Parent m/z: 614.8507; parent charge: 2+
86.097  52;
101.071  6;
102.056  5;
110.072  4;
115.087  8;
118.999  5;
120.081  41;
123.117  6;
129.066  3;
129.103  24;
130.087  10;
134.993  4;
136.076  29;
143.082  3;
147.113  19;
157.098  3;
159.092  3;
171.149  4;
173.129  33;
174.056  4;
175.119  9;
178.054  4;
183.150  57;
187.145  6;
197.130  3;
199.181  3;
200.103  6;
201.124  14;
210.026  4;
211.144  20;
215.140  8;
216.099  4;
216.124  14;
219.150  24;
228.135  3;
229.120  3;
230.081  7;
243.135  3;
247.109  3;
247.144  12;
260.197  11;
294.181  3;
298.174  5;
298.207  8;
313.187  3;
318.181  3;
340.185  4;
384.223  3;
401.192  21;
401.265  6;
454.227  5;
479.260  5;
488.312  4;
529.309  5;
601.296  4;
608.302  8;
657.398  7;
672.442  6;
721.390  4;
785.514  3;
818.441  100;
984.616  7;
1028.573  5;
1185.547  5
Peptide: SLPIPIENFAK 0.99
Chemical formula: C58H93N13O16; Calculated monoisotopic mass: 1227.6863 Da; Error: +0.4 ppm; Backbone bonds with an ion: 7 of 10; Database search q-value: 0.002; Source protein: Negative regulator of sporulation MDS3 (MDS3, P53094); Observed mass: 1227.687 Da; Cleavage: one end was not made by the enzyme; Stretches of unproven order: S1-L2, N8-A10
Ion assignments: 147.113 (y1 +K), 479.260 (y4 +NFA), 608.302 (y5 +E), 721.390 (y6 +I), 818.441 (y7 +P), 1028.573 (y9 +PI), 201.124 (b2 +SL), 298.174 (b3 +P), 129.103 (y1-18), 130.087 (y1-17), 173.129 (a2), 183.150 (int LP-28), 211.144 (int LP), 215.140 (int IE-28), 243.135 (int IE), 340.185 (int PIE), 454.227 (int PIEN), 601.296 (int PIENF), 86.097 (L/I immonium), 102.056 (E immonium), 120.081 (F immonium)

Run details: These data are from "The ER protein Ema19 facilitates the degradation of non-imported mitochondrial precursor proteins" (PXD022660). Species in the dataset: Chlamydomonas reinhardtii and Saccharomyces cerevisiae. Sample conditions: material: cell lysate; medium: full medium with 2% glucose; extract: GFP-Trap co-immunoprecipitation, on-bead tryptic digest. The proteins had been digested by trypsin. Spectra from Q Exactive HF. Note that fragments of known charge are reported as if singly charged.